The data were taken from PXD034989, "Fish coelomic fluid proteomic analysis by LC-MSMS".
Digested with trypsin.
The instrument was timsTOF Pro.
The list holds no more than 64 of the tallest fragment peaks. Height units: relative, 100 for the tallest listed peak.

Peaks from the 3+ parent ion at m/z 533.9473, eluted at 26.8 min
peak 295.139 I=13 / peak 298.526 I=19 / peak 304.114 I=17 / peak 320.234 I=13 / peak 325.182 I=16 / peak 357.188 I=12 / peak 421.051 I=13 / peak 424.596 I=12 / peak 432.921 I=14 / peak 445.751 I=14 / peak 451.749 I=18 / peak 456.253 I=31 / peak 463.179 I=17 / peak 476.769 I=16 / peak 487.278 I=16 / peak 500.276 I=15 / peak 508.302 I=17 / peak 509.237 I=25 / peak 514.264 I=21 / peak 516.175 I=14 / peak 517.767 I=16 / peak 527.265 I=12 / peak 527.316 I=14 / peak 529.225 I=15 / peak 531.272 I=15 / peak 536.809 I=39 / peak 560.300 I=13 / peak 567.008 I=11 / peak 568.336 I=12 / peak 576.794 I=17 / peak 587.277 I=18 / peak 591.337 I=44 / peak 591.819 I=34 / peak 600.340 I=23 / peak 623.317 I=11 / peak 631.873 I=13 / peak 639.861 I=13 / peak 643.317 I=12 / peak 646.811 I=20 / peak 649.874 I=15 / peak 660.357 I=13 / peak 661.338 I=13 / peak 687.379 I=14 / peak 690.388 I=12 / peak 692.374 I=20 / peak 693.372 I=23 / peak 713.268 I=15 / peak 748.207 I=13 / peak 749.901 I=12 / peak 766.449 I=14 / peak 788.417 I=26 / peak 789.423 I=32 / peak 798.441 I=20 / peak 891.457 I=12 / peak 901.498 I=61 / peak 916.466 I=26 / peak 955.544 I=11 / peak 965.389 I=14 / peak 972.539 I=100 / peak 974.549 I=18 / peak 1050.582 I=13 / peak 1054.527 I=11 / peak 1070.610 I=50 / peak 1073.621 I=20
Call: TDSPQVALTRPGETK (almost certain, 99%)
PTMs: none
Precursor mass error: -4.0 ppm
Share of listed intensity explained: 32%
Bond coverage: 10 of 14
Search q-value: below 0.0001
Observed mass: 1598.820 Da
Stretches of unproven order: P11-K15
Annotation: y5 at 531.27; y6 at 687.38; y7 at 788.42; y8 at 901.50; y9 at 972.54; y11 2+ at 600.34; y13 2+ at 692.37; y14 2+ at 749.90; b3 at 304.11; b5 at 529.23; y10-H2O 2+ at 527.32; y11-H2O 2+ at 591.34; y11-NH3 2+ at 591.82; y12-H2O 2+ at 639.86